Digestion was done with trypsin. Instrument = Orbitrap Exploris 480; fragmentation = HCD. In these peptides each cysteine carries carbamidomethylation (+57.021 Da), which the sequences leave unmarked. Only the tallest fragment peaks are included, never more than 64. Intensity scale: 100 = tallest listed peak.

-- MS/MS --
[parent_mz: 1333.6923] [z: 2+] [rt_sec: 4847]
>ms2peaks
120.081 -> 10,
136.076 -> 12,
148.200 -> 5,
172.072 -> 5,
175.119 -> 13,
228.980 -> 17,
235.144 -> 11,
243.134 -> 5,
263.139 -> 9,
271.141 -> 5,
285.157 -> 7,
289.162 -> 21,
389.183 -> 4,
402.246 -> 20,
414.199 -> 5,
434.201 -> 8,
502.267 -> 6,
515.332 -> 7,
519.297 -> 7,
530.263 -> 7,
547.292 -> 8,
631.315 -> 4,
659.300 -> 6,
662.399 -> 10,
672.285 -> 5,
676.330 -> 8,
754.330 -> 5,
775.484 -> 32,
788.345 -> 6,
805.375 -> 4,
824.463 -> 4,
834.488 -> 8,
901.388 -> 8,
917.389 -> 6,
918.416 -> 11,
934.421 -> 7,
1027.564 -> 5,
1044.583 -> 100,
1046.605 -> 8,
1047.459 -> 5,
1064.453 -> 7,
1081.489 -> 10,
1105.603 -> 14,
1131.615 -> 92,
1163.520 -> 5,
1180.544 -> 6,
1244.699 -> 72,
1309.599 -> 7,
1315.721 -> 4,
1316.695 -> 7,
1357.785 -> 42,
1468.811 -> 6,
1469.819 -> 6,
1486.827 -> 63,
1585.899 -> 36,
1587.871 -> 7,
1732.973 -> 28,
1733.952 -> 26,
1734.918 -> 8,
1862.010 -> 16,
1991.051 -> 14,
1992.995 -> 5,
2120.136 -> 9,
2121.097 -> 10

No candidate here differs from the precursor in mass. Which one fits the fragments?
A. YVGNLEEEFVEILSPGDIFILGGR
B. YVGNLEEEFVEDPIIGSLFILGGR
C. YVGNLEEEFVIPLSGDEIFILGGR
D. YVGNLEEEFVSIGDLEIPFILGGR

A

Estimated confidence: very high
Peak labels:
y1: 175.119
y3: 289.162
y4: 402.246
y5: 515.332
y6: 662.399
y7: 775.484
y10: 1044.583
y11: 1131.615
y12: 1244.699
y13: 1357.785
y14: 1486.827
y15: 1585.899
y16: 1732.973
y17: 1862.010
y18: 1991.051
b2: 263.139
b4: 434.201
b5: 547.292
b6: 676.330
b7: 805.375
b8: 934.421
b9: 1081.489
b10: 1180.544
b11: 1309.599
y10-NH3: 1027.564
y14-H2O: 1468.811
y14-NH3: 1469.819
b5-NH3: 530.263
b6-NH3: 659.300
b7-NH3: 788.345
b8-NH3: 917.389
b9-NH3: 1064.453
b10-NH3: 1163.520
a2: 235.144
a5: 519.297
GN internal: 172.072
LE internal: 243.134
VGN internal: 271.141
GNL internal: 285.157
GNLE internal: 414.199
immonium F: 120.081
immonium Y: 136.076